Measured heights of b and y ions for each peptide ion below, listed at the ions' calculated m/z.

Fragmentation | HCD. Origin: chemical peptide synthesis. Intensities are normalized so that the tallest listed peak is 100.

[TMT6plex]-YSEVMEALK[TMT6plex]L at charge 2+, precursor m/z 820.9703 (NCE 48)
393.234 <50> "b1"
480.266 <40> "b2"
489.360 <27> "y2"
602.444 <8> "y3"
609.308 <100> "b3"
673.481 <8> "y4"
708.377 <49> "b4"
802.524 <2> "y5"
839.417 <26> "b5"
933.564 <3> "y6"
968.460 <25> "b6"
1039.497 <10> "b7"

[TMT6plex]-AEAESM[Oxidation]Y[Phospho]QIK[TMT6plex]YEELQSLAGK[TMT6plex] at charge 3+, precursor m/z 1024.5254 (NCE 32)
301.207 <41> "b1"
376.276 <45> "y1"
430.250 <68> "b2"
433.297 <99> "y2"
501.287 <35> "b3"
504.334 <100> "y3"
602.343 <9> "y9++"
617.418 <46> "y4"
630.330 <80> "b4"
704.450 <90> "y5"
717.362 <22> "b5"
832.509 <57> "y6"
853.417 <61> "b10++"
862.503 <57> "y11++"
864.397 <10> "b6"
919.045 <19> "y12++"
934.949 <22> "b11++"
945.593 <49> "y7"
983.075 <16> "y13++"
999.470 <36> "b12++"
1063.992 <41> "b13++"
1074.636 <35> "y8"
1104.589 <15> "y14++"
1120.534 <32> "b14++"
1184.563 <22> "b15++"
1203.678 <34> "y9"
1221.623 <24> "y16++"
1320.139 <12> "b18++"
1321.663 <11> "y18++"
1366.742 <43> "y10"

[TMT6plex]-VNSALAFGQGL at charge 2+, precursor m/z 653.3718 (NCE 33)
132.102 <5> "y1"
189.123 <6> "y2"
317.182 <4> "y3"
329.239 <5> "b1"
374.203 <4> "y4"
443.282 <2> "b2"
521.272 <4> "y5"
530.314 <5> "b3"
601.351 <30> "b4"
714.435 <49> "b5"
785.472 <100> "b6"
932.540 <20> "b7"
989.562 <12> "b8"
1117.620 <3> "b9"
1174.642 <2> "b10"

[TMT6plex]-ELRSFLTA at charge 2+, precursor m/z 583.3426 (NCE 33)
191.103 <78> "y2"
304.187 <3> "y3"
358.219 <27> "b4++"
359.213 <36> "b1"
431.753 <30> "b5++"
472.297 <5> "b2"
488.295 <73> "b6++"
538.819 <100> "b7++"
694.388 <4> "y6"
807.472 <40> "y7"
862.498 <8> "b5"
975.582 <17> "b6"

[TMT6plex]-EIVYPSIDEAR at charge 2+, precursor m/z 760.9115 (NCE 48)
175.119 <46> "y1"
246.156 <44> "y2"
359.213 <100> "b1"
375.199 <33> "y3"
472.297 <57> "b2"
490.226 <3> "y4"
571.365 <40> "b3"
603.310 <1> "y5"
690.342 <2> "y6"
734.429 <14> "b4"
787.394 <6> "y7"
918.513 <2> "b6"
950.458 <2> "y8"
1049.526 <1> "y9"
1162.610 <1> "y10"

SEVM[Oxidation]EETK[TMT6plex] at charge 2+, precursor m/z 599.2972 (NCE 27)
217.082 <36> "b2"
316.150 <26> "b3"
376.276 <39> "y1"
441.726 <68> "y5++"
463.186 <29> "b4"
477.323 <71> "y2"
491.260 <100> "y6++"
592.228 <13> "b5"
606.366 <50> "y3"
721.271 <13> "b6"
735.409 <72> "y4"
822.319 <6> "b7"
882.444 <33> "y5"
981.512 <6> "y6"

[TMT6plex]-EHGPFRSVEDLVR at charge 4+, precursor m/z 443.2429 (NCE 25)
175.119 <13> "y1"
248.639 <76> "b2++"
274.187 <12> "y2"
277.150 <36> "b3++"
318.510 <3> "b6+++"
347.521 <3> "b7+++"
359.213 <26> "b1"
380.543 <4> "b8+++"
387.271 <20> "y3"
406.559 <32> "y10+++"
423.558 <12> "b9+++"
425.567 <17> "y11+++"
461.900 <20> "b10+++"
471.253 <5> "y12+++"
487.275 <4> "y8++"
496.272 <34> "b2"
502.298 <24> "y4"
520.777 <1> "b7++"
553.293 <16> "b3"
560.809 <29> "y9++"
570.312 <5> "b8++"
609.336 <100> "y10++"
631.341 <14> "y5"
634.833 <4> "b9++"
637.846 <82> "y11++"
692.346 <22> "b10++"
730.409 <1> "y6"
748.888 <7> "b11++"
817.441 <3> "y7"

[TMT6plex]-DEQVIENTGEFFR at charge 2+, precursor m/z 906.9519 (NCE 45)
175.119 <72> "y1"
322.187 <14> "y2"
345.197 <88> "b1"
469.256 <22> "y3"
474.240 <67> "b2"
598.298 <3> "y4"
602.298 <100> "b3"
655.320 <7> "y5"
701.367 <54> "b4"
756.367 <5> "y6"
814.451 <17> "b5"
870.410 <7> "y7"
943.493 <8> "b6"
999.453 <4> "y8"
1057.536 <3> "b7"
1112.537 <4> "y9"
1211.605 <2> "y10"
1339.664 <2> "y11"
1468.707 <3> "y12"

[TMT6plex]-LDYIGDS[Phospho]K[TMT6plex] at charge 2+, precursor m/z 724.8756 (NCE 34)
343.254 <37> "b1"
376.276 <82> "y1"
458.281 <100> "b2"
543.274 <10> "y2"
621.345 <40> "b3"
734.429 <27> "b4"
791.450 <11> "b5"
906.477 <31> "b6"

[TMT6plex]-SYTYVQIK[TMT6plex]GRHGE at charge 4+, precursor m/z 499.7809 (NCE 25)
148.060 <5> "y1"
205.082 <2> "y2"
342.540 <2> "y7+++"
385.226 <7> "y8+++"
418.249 <19> "y9+++"
456.764 <19> "y6++"
472.603 <2> "y10+++"
480.266 <7> "b2"
513.306 <37> "y7++"
555.263 <7> "y5"
577.336 <100> "y8++"
581.313 <30> "b3"
598.014 <9> "b11+++"
626.870 <51> "y9++"
708.401 <9> "y10++"
744.377 <51> "b4"
843.445 <7> "b5"

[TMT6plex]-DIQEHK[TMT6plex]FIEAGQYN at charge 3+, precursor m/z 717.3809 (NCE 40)
133.061 <95> "y1"
296.124 <38> "y2"
345.197 <100> "b1"
426.724 <78> "b5++"
458.281 <45> "b2"
586.340 <47> "b3"
605.353 <52> "b6++"
678.887 <32> "b7++"
715.382 <62> "b4"
735.429 <15> "b8++"
799.951 <16> "b9++"
835.469 <7> "b10++"
852.441 <12> "b5"
863.980 <8> "b11++"
928.009 <3> "b12++"

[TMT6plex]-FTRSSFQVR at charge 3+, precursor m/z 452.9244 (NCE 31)
175.119 <64> "y1"
274.187 <11> "y2"
275.161 <5> "y4++"
317.697 <28> "b3++"
361.213 <6> "b4++"
362.193 <2> "y6++"
377.239 <14> "b1"
402.246 <28> "y3"
404.729 <11> "b5++"
440.243 <5> "y7++"
478.264 <35> "b6++"
490.767 <10> "y8++"
542.293 <100> "b7++"
549.314 <34> "y4"
591.827 <40> "b8++"
636.346 <29> "y5"
723.378 <38> "y6"
955.520 <3> "b6"
1083.578 <6> "b7"